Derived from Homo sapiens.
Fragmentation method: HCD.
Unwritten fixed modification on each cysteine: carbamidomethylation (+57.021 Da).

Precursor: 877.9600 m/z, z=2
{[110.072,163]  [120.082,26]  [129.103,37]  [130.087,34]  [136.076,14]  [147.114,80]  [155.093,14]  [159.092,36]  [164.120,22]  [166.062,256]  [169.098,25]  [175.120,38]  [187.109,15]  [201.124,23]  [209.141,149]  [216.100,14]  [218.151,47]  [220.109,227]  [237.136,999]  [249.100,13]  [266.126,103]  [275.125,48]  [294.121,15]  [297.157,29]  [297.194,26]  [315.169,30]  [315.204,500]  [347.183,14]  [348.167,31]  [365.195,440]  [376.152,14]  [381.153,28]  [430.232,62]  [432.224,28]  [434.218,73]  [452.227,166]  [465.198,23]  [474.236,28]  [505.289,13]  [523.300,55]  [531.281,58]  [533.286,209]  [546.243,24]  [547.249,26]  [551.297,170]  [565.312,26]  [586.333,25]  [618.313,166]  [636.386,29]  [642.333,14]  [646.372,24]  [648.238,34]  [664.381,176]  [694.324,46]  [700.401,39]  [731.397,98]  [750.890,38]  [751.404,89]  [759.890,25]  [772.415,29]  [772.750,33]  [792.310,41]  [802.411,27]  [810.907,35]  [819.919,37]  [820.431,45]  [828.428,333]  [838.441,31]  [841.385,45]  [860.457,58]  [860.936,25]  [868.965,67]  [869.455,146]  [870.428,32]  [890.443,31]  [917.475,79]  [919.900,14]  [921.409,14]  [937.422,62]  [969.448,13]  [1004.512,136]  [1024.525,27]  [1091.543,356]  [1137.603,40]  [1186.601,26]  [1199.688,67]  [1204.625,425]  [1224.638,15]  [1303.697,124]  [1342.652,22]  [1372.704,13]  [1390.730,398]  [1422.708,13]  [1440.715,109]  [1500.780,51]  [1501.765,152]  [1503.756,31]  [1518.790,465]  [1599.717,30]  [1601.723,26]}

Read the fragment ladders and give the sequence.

In neutral form, the 2+ precursor at m/z 877.9600 has a mass of 1753.905 Da.

For the y series, read from the C-terminus and start from water plus a proton (19.018):
y1 147.114: +128.096 = K
y2 218.151: +71.037 = A
y3 315.204: +97.053 = P
y4 430.232: +115.028 = D
y5 531.281: +101.049 = T
y6 618.313: +87.032 = S
y7 731.397: +113.084 = L/I
y8 917.475: +186.078 = W
y9 1004.512: +87.037 = S
y10 1091.543: +87.031 = S
y11 1204.625: +113.082 = L/I
y12 1303.697: +99.072 = V
y13 1390.730: +87.033 = S
y14 1518.790: +128.060 = Q
Remainder from the last y ion to MH+: 236.12 = a mass that would fit H + V

The b-ion series, read from the N-terminus, with a start of 1.007 (one proton):
b2 237.136: +236.129 = a mass that would fit H + V
b3 365.195: +128.059 = Q
b4 452.227: +87.032 = S
b5 551.297: +99.070 = V
b6 664.381: +113.084 = L/I
b8 838.441: +174.060 = possibly S + S
b9 1024.525: +186.084 = W
b10 1137.603: +113.078 = L/I
b11 1224.638: +87.035 = S
b13 1440.715: +216.077 = a mass that would fit D + T, or E + S
From the last b ion to the whole peptide (MH+, less water): 296.19 = an unread stretch

Sequence with mass gaps: [236.129]QSVLSSWLSTDPAK. Read L as L or I.

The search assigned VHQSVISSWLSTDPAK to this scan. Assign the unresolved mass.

VH accounts for the 236.129 gap (calc. 236.127).
Peptide mass: 1753.900 Da (calculated).

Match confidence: firm, 99%
Marked peaks:
- imm(H), 110.072
- y1-H2O+, 129.103
- y1-NH3+, 130.087
- y1+, 147.114
- imm(W), 159.092
- internal-PA, 169.098
- internal-SV, 187.109
- y2-NH3+, 201.124
- a2+, 209.141
- internal-QS, 216.100
- y2+, 218.151
- b2+, 237.136
- internal-HQ, 266.126
- internal-QSV-H2O, 297.157
- y3-H2O+, 297.194
- internal-QSV, 315.169
- y3+, 315.204
- b3-H2O+, 347.183
- b3-NH3+, 348.167
- b3+, 365.195
- y4+, 430.232
- b4-H2O+, 434.218
- b4+, 452.227
- internal-ISSW, 474.236
- a5+, 523.300
- y5+, 531.281
- b5-H2O+, 533.286
- b5+, 551.297
- y6+, 618.313
- a6+, 636.386
- b6-H2O+, 646.372
- b6+, 664.381
- y7+, 731.397
- y14-H2O++, 750.890
- y14++, 759.890
- y15-NH3++, 819.919
- b8-H2O+, 820.431
- y15++, 828.428
- b8+, 838.441
- precursor-H2O++, 868.965
- precursor-NH3++, 869.455
- y8+, 917.475
- y9+, 1004.512
- b9+, 1024.525
- y10+, 1091.543
- b10+, 1137.603
- y11+, 1204.625
- b11+, 1224.638
- y12+, 1303.697
- y13+, 1390.730
- b13-H2O+, 1422.708
- b13+, 1440.715
- y14-H2O+, 1500.780
- y14-NH3+, 1501.765
- y14+, 1518.790